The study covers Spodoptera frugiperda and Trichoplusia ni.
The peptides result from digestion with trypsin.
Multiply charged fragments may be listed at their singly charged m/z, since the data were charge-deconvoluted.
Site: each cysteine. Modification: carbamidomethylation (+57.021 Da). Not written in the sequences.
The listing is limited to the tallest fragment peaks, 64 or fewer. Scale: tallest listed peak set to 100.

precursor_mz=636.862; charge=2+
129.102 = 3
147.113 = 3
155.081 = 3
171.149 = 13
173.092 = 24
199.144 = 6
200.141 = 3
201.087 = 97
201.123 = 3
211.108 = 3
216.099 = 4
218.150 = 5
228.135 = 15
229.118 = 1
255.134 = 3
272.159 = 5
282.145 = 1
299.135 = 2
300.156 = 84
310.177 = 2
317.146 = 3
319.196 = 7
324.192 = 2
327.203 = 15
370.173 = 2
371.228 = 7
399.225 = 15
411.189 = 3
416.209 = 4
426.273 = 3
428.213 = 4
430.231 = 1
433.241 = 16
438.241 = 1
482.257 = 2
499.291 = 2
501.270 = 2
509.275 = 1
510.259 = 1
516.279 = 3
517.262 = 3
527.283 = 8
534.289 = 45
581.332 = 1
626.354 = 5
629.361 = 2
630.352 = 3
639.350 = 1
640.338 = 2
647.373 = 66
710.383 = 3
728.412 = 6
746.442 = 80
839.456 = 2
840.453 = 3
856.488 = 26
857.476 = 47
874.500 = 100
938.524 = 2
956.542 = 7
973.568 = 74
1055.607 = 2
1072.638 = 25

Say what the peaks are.
874.50 (y8) | 201.09 (b2) | 300.16 (b3) | 746.44 (y7) | 973.57 (y9) | 647.37 (y6) | 857.48 (y8-NH3) | 534.29 (y5) | 856.49 (y8-H2O) | 1072.64 (y10) | 173.09 (a2) | 433.24 (y4) | 399.23 (b4) | 228.14 (VQ internal) | 327.20 (VVQ internal) | 171.15 (VV-CO internal) | 527.28 (b5) | 371.23 (a4) | 319.20 (y3) | 956.54 (y9-NH3) | 199.14 (VV internal) | 272.16 (a3) | 218.15 (y2) | 626.35 (b6) | 216.10 (TN internal) | 147.11 (y1) | 211.11 (EV-H2O internal) | 129.10 (y1-H2O) | 516.28 (y5-H2O) | 630.35 (y6-NH3) | 200.14 (y2-H2O) | 317.15 (TNT internal) | 201.12 (y2-NH3) | 517.26 (y5-NH3) | 426.27 (VVQV internal) | 629.36 (y6-H2O) | 299.14 (TNT-H2O internal) | 1055.61 (y10-NH3) | 324.19 (y6++) | 499.29 (a5) | 282.15 (b3-H2O) | 430.23 (ITNT internal) | 510.26 (b5-NH3) | 229.12 (EV internal) | 509.28 (b5-H2O)

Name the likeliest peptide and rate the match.
AEVVQVITNTAK 0.99

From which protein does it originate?
Coiled-coil domain-containing protein 86 (LOC113503054, A0A7E5WJZ7, Trichoplusia ni), residues 121 to 132.